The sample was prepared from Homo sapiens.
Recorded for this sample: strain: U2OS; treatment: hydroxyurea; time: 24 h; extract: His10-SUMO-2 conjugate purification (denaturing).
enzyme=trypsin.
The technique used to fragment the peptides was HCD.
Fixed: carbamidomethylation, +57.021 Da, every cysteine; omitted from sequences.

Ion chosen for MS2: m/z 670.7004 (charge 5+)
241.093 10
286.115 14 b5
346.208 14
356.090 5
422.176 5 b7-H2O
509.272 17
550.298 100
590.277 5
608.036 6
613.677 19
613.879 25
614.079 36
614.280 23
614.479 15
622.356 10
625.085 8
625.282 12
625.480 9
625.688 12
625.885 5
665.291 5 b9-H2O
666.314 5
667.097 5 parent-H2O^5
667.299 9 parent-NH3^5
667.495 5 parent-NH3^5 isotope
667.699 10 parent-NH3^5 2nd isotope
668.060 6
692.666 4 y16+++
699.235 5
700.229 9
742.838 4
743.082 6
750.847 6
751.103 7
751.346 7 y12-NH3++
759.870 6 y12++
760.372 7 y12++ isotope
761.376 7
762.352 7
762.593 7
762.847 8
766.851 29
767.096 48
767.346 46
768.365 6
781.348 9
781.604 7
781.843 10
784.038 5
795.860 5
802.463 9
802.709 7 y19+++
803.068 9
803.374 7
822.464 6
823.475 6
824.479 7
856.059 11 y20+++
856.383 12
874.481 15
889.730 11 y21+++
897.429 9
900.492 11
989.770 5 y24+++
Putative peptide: GGGGGPGGWTCGLCHSWFPERDEYVAHM[Oxidation]KK
Certainty: about even
Close rivals: none close
Measured neutral mass: 3348.466 Da